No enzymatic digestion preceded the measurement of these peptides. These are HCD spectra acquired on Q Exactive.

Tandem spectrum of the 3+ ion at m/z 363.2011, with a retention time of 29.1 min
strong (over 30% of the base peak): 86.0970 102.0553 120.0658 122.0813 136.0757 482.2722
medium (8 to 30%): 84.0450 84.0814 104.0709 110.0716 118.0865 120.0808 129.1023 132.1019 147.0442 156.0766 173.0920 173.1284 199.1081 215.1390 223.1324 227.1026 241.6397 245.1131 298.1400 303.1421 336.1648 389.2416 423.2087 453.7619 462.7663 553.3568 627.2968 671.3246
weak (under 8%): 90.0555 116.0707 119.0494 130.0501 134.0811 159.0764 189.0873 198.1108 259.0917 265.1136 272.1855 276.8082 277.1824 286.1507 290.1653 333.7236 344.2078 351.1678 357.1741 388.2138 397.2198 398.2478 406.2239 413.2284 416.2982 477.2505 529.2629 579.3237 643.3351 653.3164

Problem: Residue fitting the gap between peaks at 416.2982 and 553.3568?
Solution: The spacing of 137.0586 matches histidine (H), whose residue mass is 137.0589.

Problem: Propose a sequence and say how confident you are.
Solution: YEEIHRKL
Confidence: 99%

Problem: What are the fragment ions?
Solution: 84.0450 immonium E-H2O | 84.0814 immonium K-NH3 | 86.0970 immonium L/I | 102.0553 immonium E | 110.0716 immonium H | 132.1019 y1 | 136.0757 immonium Y | 277.1824 y4^2 | 333.7236 y5^2 | 389.2416 y6-H2O^2 | 398.2478 y6^2 | 416.2982 y3 | 453.7619 y7-H2O^2 | 462.7663 y7^2 | 553.3568 y4

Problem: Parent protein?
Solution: COP9 signalosome complex subunit 1 (GPS1, Q13098), residues 91 to 98.